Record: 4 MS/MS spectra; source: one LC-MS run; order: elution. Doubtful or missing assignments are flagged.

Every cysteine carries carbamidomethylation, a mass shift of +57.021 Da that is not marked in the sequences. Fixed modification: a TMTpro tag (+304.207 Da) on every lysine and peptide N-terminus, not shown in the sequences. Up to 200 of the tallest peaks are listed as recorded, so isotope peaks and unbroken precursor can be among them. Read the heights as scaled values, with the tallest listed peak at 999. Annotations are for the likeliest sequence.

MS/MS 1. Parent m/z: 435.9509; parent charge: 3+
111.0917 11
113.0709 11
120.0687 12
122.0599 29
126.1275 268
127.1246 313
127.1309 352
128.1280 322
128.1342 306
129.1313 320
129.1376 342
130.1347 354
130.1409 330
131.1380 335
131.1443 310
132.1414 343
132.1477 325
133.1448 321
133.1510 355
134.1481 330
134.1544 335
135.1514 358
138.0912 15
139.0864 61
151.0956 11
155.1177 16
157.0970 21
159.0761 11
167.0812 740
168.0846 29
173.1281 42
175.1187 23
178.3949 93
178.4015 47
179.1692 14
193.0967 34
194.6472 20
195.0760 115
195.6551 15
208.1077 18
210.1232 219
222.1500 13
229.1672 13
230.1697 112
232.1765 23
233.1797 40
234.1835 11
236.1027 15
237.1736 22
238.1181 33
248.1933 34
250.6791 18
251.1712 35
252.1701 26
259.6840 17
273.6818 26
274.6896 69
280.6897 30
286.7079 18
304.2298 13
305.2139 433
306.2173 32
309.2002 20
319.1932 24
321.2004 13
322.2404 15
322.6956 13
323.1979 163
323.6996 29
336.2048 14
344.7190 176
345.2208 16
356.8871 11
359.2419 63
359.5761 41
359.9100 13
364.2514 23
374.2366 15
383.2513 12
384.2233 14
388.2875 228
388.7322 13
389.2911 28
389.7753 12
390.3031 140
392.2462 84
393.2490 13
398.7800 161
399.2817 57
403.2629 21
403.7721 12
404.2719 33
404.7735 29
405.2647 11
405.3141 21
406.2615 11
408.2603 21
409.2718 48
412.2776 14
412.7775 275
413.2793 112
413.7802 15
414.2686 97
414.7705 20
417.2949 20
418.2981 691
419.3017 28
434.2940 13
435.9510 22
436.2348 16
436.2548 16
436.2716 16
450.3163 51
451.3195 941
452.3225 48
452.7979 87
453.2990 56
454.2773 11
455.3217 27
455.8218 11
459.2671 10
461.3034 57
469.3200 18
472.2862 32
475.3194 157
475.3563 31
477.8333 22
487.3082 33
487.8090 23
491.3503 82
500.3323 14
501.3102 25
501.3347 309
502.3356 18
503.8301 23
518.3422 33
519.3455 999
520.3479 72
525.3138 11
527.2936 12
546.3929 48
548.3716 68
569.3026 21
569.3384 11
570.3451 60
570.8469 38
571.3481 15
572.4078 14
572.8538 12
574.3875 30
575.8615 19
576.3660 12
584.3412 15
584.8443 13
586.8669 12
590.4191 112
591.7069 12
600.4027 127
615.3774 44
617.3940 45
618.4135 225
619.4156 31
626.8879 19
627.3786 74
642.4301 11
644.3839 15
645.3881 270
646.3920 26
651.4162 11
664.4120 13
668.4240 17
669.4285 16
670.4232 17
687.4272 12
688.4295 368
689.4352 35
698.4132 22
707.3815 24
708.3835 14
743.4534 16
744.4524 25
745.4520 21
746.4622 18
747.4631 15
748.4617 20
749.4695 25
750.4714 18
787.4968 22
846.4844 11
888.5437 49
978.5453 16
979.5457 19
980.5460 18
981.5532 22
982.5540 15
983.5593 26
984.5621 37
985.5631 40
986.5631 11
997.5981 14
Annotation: y1 +K (451.3195), y2 +P (548.3716), y2++ (274.6896), y3 +S(-h2o) (617.3940), y3++ (309.2002), y4 +A (688.4295), y4++ (344.7190), y5 +V (787.4968), y6 +T (888.5437), b1 +L (418.2981), b2 +T (519.3455), b3 +V (618.4135), y1-NH3 (434.2940), y4-H2O (670.4232), y4-NH3++ (336.2048), b2-H2O (501.3347), b3-H2O (600.4027), a1 (390.3031), a2 (491.3503), a3 (590.4191), prec+++ (435.9510), int S(-h2o)P-CO (139.0864), int S(-h2o)P (167.0812), int AS(-h2o)P (238.1181), cleaved tag (305.2139), tag reporter (126.1275), tag reporter (127.1246), tag reporter (127.1309), tag reporter (128.1280), tag reporter (128.1342), tag reporter (129.1313), tag reporter (129.1376), tag reporter (130.1347), tag reporter (130.1409), tag reporter (131.1380), tag reporter (131.1443), tag reporter (132.1414), tag reporter (132.1477), tag reporter (133.1448), tag reporter (133.1510), tag reporter (134.1481), tag reporter (134.1544), tag reporter (135.1514), int S(-h2o)P M+1 (168.0846), cleaved tag M+1 (306.2173), y4++ M+1 (345.2208), b1 M+1 (419.3017), y1 M+1 (452.3225), b2-H2O M+1 (502.3356), b2 M+1 (520.3479), b3 M+1 (619.4156), y4 M+1 (689.4352)
Peptide call: LTVAS(-h2o)PK (prob. 0.90)

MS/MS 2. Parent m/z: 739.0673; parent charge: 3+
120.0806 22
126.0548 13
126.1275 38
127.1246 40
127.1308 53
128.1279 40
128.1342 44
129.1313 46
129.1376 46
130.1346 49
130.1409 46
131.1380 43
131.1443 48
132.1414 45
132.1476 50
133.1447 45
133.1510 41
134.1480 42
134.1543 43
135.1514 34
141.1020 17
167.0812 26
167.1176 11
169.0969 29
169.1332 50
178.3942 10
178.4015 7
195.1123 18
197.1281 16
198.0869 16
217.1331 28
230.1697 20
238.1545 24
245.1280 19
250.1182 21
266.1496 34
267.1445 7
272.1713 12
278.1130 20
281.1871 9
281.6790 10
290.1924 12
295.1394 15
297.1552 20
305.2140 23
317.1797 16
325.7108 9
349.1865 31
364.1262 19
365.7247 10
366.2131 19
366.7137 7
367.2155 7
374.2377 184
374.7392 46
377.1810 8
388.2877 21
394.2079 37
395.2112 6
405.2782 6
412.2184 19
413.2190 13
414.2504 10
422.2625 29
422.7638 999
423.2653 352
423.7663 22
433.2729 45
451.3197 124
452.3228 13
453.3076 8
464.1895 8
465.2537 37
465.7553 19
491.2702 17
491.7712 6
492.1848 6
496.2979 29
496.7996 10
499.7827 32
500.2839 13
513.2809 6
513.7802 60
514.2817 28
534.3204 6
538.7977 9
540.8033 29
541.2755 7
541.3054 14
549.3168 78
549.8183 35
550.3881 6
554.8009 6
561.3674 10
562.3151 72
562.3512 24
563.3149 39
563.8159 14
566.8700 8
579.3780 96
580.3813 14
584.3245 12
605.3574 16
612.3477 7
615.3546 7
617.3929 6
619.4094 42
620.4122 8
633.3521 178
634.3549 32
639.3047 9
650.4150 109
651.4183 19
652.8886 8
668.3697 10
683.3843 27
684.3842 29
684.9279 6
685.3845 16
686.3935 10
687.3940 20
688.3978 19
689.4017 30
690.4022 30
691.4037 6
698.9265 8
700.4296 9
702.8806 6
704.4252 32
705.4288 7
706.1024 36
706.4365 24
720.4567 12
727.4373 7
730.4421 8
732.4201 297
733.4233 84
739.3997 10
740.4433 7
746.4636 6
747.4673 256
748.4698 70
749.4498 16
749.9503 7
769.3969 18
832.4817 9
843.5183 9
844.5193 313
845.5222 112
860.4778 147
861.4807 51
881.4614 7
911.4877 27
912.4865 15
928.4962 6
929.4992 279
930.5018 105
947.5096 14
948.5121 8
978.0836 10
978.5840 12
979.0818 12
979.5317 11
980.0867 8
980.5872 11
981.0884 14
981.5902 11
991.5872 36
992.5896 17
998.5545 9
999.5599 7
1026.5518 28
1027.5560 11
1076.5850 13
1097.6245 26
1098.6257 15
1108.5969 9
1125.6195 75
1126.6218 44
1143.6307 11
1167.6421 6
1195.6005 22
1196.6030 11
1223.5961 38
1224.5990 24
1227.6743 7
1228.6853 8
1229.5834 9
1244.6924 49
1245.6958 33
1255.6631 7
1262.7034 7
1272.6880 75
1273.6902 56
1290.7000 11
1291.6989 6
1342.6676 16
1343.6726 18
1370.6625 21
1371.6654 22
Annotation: y1 +K (451.3197), y2 +Q (579.3780), y2++ (290.1924), y3 +A (650.4150), y3++ (325.7108), y4 +P (747.4673), y4++ (374.2377), y5 +P (844.5193), y5++ (422.7638), y6 +F (991.5872), y6++ (496.2979), b1 +Q (433.2729), b2 +E (562.3151), b3 +A (633.3521), b4 +V (732.4201), b5 +Q (860.4778), b8 +S(ph)PV (1223.5961), b9 +F (1370.6625), y2-H2O (561.3674), y2-NH3 (562.3512), y2-NH3++ (281.6790), y4-NH3 (730.4421), y4-NH3++ (365.7247), y5-NH3++ (414.2504), b6-H3PO4 (929.4992), b7-H3PO4 (1026.5518), b8-H3PO4 (1125.6195), b9-H3PO4 (1272.6880), a1 (405.2782), a2 (534.3204), a3 (605.3574), a4 (704.4252), a5 (832.4817), a8 (1195.6005), a9 (1342.6676), int PA-CO (141.1020), int PP-CO (167.1176), int PA (169.0969), int PV-CO (169.1332), int PP (195.1123), int PV (197.1281), int FP-CO (217.1331), int FP (245.1280), int PPA (266.1496), int PAQ (297.1552), int S(ph)PV (364.1262), int PPAQ (394.2079), int FPPA (413.2190), int VQS(ph)P (492.1848), imm(F) (120.0806), cleaved tag (305.2140), tag reporter (126.1275), tag reporter (127.1246), tag reporter (127.1308), tag reporter (128.1279), tag reporter (128.1342), tag reporter (129.1313), tag reporter (129.1376), tag reporter (130.1346), tag reporter (130.1409), tag reporter (131.1380), tag reporter (131.1443), tag reporter (132.1414), tag reporter (132.1476), tag reporter (133.1447), tag reporter (133.1510), tag reporter (134.1480), tag reporter (134.1543), tag reporter (135.1514), y4++ M+1 (374.7392), int PPAQ M+1 (395.2112), y5++ M+1 (423.2653), y5++ M+2 (423.7663), y1 M+1 (452.3228), y6++ M+1 (496.7996), b2 M+1 (563.3149), y2 M+1 (580.3813), b3 M+1 (634.3549), y3 M+1 (651.4183), a4 M+1 (705.4288), b4 M+1 (733.4233), y4 M+1 (748.4698), y5 M+1 (845.5222), b5 M+1 (861.4807), b6-H3PO4 M+1 (930.5018), y6 M+1 (992.5896), b7-H3PO4 M+1 (1027.5560), b8-H3PO4 M+1 (1126.6218), a8 M+1 (1196.6030), b8 M+1 (1224.5990), b9-H3PO4 M+1 (1273.6902), a9 M+1 (1343.6726), b9 M+1 (1371.6654)
Peptide call: QEAVQS(ph)PVFPPAQK with an M+1 precursor (prob. 0.99)

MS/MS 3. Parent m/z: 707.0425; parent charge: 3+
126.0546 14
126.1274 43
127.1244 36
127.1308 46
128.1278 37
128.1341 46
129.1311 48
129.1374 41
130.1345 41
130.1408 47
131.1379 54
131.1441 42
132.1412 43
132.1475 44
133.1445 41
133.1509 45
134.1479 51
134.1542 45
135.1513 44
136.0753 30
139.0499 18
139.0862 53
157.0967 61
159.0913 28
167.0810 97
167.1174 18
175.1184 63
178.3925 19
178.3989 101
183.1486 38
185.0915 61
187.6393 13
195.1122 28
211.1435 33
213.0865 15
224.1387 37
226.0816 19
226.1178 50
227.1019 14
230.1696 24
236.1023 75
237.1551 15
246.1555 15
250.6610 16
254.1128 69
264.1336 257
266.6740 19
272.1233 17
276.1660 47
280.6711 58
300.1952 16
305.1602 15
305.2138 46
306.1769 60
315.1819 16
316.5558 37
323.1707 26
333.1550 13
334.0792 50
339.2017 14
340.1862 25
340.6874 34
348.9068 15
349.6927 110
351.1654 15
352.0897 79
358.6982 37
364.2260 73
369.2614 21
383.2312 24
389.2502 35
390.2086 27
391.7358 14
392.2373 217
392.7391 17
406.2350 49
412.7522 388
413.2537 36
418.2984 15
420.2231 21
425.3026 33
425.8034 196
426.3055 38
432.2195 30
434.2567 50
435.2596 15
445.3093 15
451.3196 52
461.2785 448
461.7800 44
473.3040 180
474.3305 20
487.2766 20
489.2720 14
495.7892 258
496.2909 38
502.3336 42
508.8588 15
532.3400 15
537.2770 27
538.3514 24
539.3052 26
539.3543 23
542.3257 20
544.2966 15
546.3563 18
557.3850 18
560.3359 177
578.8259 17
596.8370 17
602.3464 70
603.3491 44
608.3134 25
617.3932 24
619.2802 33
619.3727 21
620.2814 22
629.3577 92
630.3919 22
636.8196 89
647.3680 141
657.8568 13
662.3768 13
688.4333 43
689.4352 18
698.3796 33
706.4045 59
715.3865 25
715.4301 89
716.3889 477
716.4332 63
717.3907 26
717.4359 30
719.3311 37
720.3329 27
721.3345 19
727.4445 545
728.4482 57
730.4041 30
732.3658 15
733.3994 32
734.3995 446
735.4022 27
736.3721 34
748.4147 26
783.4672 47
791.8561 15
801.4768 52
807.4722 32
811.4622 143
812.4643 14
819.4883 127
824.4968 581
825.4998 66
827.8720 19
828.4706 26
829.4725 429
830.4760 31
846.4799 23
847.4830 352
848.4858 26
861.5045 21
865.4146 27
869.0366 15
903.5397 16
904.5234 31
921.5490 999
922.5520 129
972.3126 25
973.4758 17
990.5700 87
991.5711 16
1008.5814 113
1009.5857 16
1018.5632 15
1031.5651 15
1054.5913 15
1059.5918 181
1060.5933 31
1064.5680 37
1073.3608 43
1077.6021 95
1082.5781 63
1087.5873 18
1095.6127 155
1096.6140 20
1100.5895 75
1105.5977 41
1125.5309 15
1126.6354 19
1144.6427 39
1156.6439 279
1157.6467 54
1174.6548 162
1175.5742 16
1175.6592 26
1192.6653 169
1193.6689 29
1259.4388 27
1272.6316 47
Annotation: y1 +R (175.1184), y2 +T (276.1660), y3 +L (389.2502), y4 +L (502.3336), y5 +Q (630.3919), y6 +P (727.4445), y6++ (364.2260), y7 +P (824.4968), y7++ (412.7522), y8 +P (921.5490), y8++ (461.2785), y10 +SS(ph) (1175.5742), y11 +P (1272.6316), y11++ (636.8196), b2 +PA (473.3040), b3 +S (560.3359), b4 +S (647.3680), b5 +S (734.3995), b6 +L (847.4830), b8 +PS (1031.5651), y7-NH3 (807.4722), y8-H2O (903.5397), y8-NH3 (904.5234), y9-H3PO4 (990.5700), y9-H3PO4++ (495.7892), y10-H3PO4 (1077.6021), y10-H3PO4++ (539.3052), y11-H3PO4 (1174.6548), b3-H2O (542.3257), b4-H2O (629.3577), b5-H2O (716.3889), b6-H2O (829.4725), b9-H3PO4 (1100.5895), a2 (445.3093), a3 (532.3400), a4 (619.3727), a5 (706.4045), a6 (819.4883), int PS-CO (157.0967), int PS-H2O (167.0810), int PP-CO (167.1174), int LP-CO (183.1486), int PS (185.0915), int PP (195.1122), int LP (211.1435), int PQ (226.1178), int PPQ (323.1707), int PSS(ph)-H2O (334.0792), int PQL (339.2017), int PSS(ph) (352.0897), int PPPQ (420.2231), cleaved tag (305.2138), tag reporter (126.1274), tag reporter (127.1244), tag reporter (127.1308), tag reporter (128.1278), tag reporter (128.1341), tag reporter (129.1311), tag reporter (129.1374), tag reporter (130.1345), tag reporter (130.1408), tag reporter (131.1379), tag reporter (131.1441), tag reporter (132.1412), tag reporter (132.1475), tag reporter (133.1445), tag reporter (133.1509), tag reporter (134.1479), tag reporter (134.1542), tag reporter (135.1513), y7++ M+1 (413.2537), y8++ M+1 (461.7800), y9-H3PO4++ M+1 (496.2909), b5-H2O M+1 (717.3907), y6 M+1 (728.4482), b5 M+1 (735.4022), y7 M+1 (825.4998), b6-H2O M+1 (830.4760), b6 M+1 (848.4858), y8 M+1 (922.5520), y9-H3PO4 M+1 (991.5711), y11-H3PO4 M+1 (1175.6592)
Peptide call: PASSSLPSS(ph)PPPQLLTR (prob. 0.70); or PASSSLPS(ph)SPPPQLLTR (prob. 0.25)

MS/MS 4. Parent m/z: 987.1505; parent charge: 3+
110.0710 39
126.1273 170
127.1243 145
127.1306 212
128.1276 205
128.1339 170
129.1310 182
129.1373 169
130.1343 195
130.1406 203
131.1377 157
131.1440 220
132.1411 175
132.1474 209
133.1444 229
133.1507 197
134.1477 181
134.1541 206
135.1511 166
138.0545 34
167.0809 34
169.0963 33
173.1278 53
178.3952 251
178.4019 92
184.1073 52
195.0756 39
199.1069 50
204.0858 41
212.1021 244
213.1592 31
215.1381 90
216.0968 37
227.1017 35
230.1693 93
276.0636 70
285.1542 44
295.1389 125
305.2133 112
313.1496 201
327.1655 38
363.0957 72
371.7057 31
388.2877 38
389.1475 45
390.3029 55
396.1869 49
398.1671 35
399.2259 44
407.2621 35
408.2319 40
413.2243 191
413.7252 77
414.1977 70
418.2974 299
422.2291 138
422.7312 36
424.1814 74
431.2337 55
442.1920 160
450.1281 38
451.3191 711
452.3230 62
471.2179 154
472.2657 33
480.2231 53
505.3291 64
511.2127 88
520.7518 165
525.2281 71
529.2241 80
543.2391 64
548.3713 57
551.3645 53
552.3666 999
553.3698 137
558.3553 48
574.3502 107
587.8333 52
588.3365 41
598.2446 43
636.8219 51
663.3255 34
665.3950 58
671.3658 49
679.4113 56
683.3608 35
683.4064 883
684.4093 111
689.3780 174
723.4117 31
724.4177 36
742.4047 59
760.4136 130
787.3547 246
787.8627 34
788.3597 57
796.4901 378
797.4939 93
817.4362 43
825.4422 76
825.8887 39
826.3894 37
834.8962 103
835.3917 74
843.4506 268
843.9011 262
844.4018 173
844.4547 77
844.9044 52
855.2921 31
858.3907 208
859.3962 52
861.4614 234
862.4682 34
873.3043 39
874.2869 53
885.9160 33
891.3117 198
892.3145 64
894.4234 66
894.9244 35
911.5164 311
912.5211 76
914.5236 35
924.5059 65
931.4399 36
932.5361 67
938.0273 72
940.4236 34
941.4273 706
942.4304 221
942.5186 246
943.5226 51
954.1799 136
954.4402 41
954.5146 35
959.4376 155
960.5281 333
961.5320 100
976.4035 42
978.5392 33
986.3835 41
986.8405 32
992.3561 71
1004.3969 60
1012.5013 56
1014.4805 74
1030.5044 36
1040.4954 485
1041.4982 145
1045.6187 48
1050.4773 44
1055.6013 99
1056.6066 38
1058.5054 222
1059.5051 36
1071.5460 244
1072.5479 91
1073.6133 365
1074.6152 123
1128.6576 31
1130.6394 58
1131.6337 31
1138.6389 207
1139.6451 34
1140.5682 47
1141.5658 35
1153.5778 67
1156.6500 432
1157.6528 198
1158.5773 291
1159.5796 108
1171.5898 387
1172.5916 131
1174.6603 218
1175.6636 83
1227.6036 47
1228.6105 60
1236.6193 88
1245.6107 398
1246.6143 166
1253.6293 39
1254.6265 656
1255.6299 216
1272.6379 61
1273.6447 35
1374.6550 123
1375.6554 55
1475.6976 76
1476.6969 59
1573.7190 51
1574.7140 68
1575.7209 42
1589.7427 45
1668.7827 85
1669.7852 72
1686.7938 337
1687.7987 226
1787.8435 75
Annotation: y1 +K (451.3191), y2 +T (552.3666), y3 +M (683.4064), y4 +L (796.4901), y5 +D (911.5164), y6 +C (1071.5460), y7 +S (1158.5773), y8 +S (1245.6107), y9 +E (1374.6550), y10 +T (1475.6976), y11 +N (1589.7427), y12 +P (1686.7938), y12++ (843.9011), y13 +T (1787.8435), y13++ (894.4234), b1 +L (418.2974), b2 +S (505.3291), b4 +S(ph)D (787.3547), b5 +A (858.3907), b6 +T (959.4376), b7 +V (1058.5054), b8 +L (1171.5898), b9 +T (1272.6379), y3-H2O (665.3950), y7-H2O (1140.5682), y8-H2O (1227.6036), y12-H2O (1668.7827), y12-H2O++ (834.8962), y13-NH3++ (885.9160), b3-H3PO4 (574.3502), b4-H3PO4 (689.3780), b5-H3PO4 (760.4136), b6-H3PO4 (861.4614), b6-H2O (941.4273), b7-H3PO4 (960.5281), b7-H2O (1040.4954), b8-H3PO4 (1073.6133), b8-H2O (1153.5778), b9-H3PO4 (1174.6603), b9-H2O (1254.6265), a1 (390.3029), a6 (931.4399), a7 (1030.5044), int PN-CO (184.1073), int TP (199.1069), int PN (212.1021), int VL (213.1592), int LT (215.1381), int NT (216.0968), int CD (276.0636), int TPN-H2O (295.1389), int TPN (313.1496), int SCD (363.0957), int CDL (389.1475), int TPNT (414.1977), int PNTE (442.1920), int SSCD (450.1281), int PNTES (529.2241), cleaved tag (305.2133), tag reporter (126.1273), tag reporter (127.1243), tag reporter (127.1306), tag reporter (128.1276), tag reporter (128.1339), tag reporter (129.1310), tag reporter (129.1373), tag reporter (130.1343), tag reporter (130.1406), tag reporter (131.1377), tag reporter (131.1440), tag reporter (132.1411), tag reporter (132.1474), tag reporter (133.1444), tag reporter (133.1507), tag reporter (134.1477), tag reporter (134.1541), tag reporter (135.1511), y1 M+1 (452.3230), y2 M+1 (553.3698), y3 M+1 (684.4093), b4 M+1 (788.3597), y4 M+1 (797.4939), y12-H2O++ M+1 (835.3917), y12++ M+1 (844.4018), y12++ M+2 (844.9044), b5 M+1 (859.3962), b6-H3PO4 M+1 (862.4682), y13++ M+1 (894.9244), y5 M+1 (912.5211), b6-H2O M+1 (942.4304), b7-H3PO4 M+1 (961.5320), b7-H2O M+1 (1041.4982), b7 M+1 (1059.5051), y6 M+1 (1072.5479), b8-H3PO4 M+1 (1074.6152), y7-H2O M+1 (1141.5658), y7 M+1 (1159.5796), b8 M+1 (1172.5916), b9-H3PO4 M+1 (1175.6636), y8-H2O M+1 (1228.6105), y8 M+1 (1246.6143), b9-H2O M+1 (1255.6299), b9 M+1 (1273.6447), y9 M+1 (1375.6554), y10 M+1 (1476.6969), y12-H2O M+1 (1669.7852), y12 M+1 (1687.7987)
Peptide call: LSS(ph)DATVLTPNTESSCDLMTK with an M+1 precursor (prob. 0.95); or LS(ph)SDATVLTPNTESSCDLMTK with an M+1 precursor (prob. 0.05)

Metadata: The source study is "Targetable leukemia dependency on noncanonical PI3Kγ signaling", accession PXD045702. Sample species: Homo sapiens. The study examines the dependency of acute leukemia cells on noncanonical PI3Kγ signaling, including PAK1 as a substrate, and the effects of the PI3Kγ inhibitor eganelisib. These runs are two injections of one TMTpro-18plex multiplexed phosphopeptide-enriched sample, so the conditions are mixed within each run. The proteins had been digested by trypsin. Run on Orbitrap Fusion Lumos, fragmented with HCD.